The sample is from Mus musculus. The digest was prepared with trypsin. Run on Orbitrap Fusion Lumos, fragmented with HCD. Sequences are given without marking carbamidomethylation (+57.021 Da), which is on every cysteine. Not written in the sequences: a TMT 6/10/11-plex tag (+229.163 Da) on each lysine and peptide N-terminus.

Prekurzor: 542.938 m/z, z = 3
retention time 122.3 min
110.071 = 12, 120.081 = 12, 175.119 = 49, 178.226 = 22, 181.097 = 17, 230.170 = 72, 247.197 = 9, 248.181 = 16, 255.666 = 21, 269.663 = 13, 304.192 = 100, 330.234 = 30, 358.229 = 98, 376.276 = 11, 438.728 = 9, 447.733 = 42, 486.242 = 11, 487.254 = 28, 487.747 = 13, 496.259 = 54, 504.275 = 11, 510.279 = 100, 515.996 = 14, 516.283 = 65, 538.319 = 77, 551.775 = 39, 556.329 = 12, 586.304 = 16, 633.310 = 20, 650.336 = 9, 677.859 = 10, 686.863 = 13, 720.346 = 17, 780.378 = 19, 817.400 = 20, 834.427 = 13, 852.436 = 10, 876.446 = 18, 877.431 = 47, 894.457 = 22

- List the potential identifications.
  QPT[Phospho]PPFFGRDR (99%)

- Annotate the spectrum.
  120.081 [imm F], 175.119 [y1], 230.170 [whole tag], 330.234 [a1], 358.229 [b1], 438.728 [y7-H2O^2], 447.733 [y7^2], 486.242 [y4-NH3], 487.254 [y8-H2O^2], 487.747 [y8-NH3^2], 496.259 [y8^2], 510.279 [precursor-H3PO4^3], 538.319 [b3-H3PO4], 586.304 [y10-H3PO4^2], 633.310 [y5-NH3], 650.336 [y5], 677.859 [b10-H3PO4^2], 720.346 [PFFGRD internal], 780.378 [y6-NH3], 876.446 [y7-H2O], 877.431 [y7-NH3], 894.457 [y7]